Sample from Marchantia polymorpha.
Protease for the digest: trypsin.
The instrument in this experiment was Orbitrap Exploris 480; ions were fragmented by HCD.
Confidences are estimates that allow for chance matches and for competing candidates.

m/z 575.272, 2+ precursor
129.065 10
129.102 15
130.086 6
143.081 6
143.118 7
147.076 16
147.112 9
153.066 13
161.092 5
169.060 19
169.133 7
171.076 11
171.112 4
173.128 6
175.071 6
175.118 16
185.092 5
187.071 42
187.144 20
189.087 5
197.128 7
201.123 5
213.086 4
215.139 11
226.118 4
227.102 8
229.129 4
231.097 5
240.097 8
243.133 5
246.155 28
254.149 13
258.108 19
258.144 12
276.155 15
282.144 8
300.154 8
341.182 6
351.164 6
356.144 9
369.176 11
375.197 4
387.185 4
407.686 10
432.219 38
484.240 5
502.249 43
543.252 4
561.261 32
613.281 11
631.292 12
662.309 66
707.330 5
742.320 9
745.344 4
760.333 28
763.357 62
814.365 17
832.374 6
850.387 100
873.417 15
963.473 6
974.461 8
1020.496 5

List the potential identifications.
1. EGLSTTEGEAR: near certain

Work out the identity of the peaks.
850.387,y8
662.309,y6
763.357,y7
187.071,b2
432.219,y4
561.261,y5
246.155,y2
258.108,int(GEA)
169.060,b2-H2O
175.118,y1
258.144,int(GLS)
171.076,int(ST-H2O)
369.176,b4-H2O
240.097,int(GEA-H2O)
300.154,b3
282.144,b3-H2O
143.118,int(GL-CO)
173.128,int(LS-CO)
832.374,y8-H2O
963.473,y9
189.087,int(ST)
1020.496,y10
201.123,int(LS)
161.092,int(ST-CO)
231.097,int(TE)
745.344,y7-H2O
213.086,int(TE-H2O)
375.197,y3
543.252,y5-H2O
387.185,b4
171.112,int(GL)
229.129,y2-NH3

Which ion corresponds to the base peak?
The ion y8 accounts for m/z 850.387: the last 8 residues (STTEGEAR), charge 1+.

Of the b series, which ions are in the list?
b2, b3 and b4.

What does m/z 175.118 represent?
What appears at m/z 175.118 is y1, namely the last residue (R), charge 1+.

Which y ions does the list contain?
y1, y2, y3, y4, y5, y6, y7, y8, y9 and y10.